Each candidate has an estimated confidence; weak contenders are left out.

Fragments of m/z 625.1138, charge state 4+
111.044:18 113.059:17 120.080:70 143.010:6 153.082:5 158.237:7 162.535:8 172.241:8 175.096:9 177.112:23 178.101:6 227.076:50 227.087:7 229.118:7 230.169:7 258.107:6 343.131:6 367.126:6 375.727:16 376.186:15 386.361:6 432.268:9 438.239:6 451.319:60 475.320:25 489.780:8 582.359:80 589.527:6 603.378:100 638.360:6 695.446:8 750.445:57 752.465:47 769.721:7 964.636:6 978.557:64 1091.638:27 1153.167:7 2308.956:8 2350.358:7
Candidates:
1. [+304.2071]-GLQFLDLIQEGNIGLMK[+304.2071] [99%]
Mods: a TMTpro tag on the N-terminus and a TMTpro tag on K17 | Formula: C101[13C]14H191N23[15N]4O31S | Monoisotopic mass: 2496.4271 Da | Matched intensity: 68%
Interpreted peaks:
- 120.080: imm. F
- 229.118: LD internal
- 258.107: QE internal
- 376.186: FLD internal
- 451.319: y1+
- 475.320: b2+
- 582.359: y2+
- 603.378: b3+
- 638.360: y9-H2O++
- 695.446: y3+
- 750.445: b4+
- 752.465: y4+
- 978.557: b6+
- 1091.638: b7+

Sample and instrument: Peptides were generated by digestion with trypsin. For these measurements the instrument was Orbitrap Exploris 480. Peaks come from MaxQuant's processed lists, in which most multiply charged fragments are given as 1+.